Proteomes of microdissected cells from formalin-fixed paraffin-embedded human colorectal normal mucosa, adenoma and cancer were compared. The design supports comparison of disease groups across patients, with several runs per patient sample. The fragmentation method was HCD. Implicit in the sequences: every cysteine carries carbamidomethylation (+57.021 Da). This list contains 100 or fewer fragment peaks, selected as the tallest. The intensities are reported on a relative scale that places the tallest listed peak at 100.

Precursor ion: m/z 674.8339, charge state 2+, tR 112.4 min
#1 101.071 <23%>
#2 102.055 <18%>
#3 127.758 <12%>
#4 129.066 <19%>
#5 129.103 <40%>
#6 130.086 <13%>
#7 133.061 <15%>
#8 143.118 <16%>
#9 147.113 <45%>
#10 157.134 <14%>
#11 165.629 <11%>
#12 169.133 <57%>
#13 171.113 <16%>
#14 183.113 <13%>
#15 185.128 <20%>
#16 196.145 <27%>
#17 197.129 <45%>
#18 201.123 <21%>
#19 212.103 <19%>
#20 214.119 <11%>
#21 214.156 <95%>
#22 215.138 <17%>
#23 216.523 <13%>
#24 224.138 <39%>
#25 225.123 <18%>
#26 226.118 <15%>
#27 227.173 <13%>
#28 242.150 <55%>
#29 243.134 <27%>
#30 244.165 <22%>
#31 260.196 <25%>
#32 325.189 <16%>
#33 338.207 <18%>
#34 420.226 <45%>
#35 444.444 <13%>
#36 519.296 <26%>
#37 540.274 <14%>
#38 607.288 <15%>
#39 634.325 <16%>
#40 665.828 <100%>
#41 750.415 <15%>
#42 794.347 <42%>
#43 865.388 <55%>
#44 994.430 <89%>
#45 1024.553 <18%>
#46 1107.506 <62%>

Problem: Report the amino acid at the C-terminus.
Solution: Lysine (K)

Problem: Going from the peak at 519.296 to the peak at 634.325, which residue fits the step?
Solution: Observed difference: 115.029. Matching residue: aspartate (D). Residue mass: 115.027.

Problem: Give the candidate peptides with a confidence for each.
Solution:
1. QIIEACDVCLK - 99%

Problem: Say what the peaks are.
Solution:
- a1, 101.071
- Imm-E, 102.055
- y1-H2O, 129.103
- y1-NH3, 130.086
- y1, 147.113
- a2, 214.156
- IE-CO internal, 215.138
- b2-H2O, 224.138
- b2-NH3, 225.123
- II internal, 227.173
- b2, 242.150
- IE internal, 243.134
- y2, 260.196
- b3-NH3, 338.207
- y3, 420.226
- y4, 519.296
- y5, 634.325
- prec-H2O++, 665.828
- y6, 794.347
- y7, 865.388
- y8, 994.430
- y9, 1107.506

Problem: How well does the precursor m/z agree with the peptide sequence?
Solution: Theoretical m/z = 674.8336, thus error = +0.4 ppm.

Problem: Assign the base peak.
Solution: m/z 665.828: prec-H2O++, the whole peptide after loss of water.